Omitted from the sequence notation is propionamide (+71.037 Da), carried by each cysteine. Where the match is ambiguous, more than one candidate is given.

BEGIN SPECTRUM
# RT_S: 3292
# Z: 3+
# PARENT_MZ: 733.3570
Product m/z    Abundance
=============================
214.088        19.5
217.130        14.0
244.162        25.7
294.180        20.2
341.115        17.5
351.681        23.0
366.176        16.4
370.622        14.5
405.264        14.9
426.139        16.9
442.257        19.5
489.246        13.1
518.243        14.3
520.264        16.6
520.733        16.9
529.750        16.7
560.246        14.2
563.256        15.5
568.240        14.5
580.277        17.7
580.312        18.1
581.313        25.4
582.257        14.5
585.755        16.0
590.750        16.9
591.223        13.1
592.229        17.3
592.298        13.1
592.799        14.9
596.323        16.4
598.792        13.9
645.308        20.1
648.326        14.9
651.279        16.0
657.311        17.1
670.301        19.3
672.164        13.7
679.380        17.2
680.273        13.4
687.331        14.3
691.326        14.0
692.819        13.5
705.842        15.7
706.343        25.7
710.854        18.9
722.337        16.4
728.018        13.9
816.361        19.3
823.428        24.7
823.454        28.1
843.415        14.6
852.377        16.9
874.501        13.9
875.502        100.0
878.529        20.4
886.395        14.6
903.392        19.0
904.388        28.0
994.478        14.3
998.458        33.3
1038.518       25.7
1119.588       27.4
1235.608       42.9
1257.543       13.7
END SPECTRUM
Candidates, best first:
1) DLHESSFSLSGSQIDDHVPK (fairly high)
Modified residues: none; Theoretical neutral mass: 2197.0287 Da; Precursor mass error: +9.3 ppm; Share of listed intensity explained: 19%; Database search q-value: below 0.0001; Species: Homo sapiens; Precursor neutral mass: 2197.049 Da
Fragment matches: {"b9-H2O": 998.46, "y2": 244.16, "y9": 1038.52, "y7": 823.43, "b7": 816.36, "b8": 903.39, "y18 3+": 657.31, "b3": 366.18, "b6-H2O": 651.28, "y12 2+": 648.33, "y16-H2O 2+": 843.42, "b5": 582.26}

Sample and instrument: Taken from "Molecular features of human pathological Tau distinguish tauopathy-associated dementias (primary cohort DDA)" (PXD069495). The origin of the sample is Homo sapiens. Recorded for this sample: material: cerebral cortex; clinical group: chronic traumatic encephalopathy; extract: sarkosyl-insoluble fraction. Proteolytic enzyme: trypsin. Recorded on timsTOF Pro.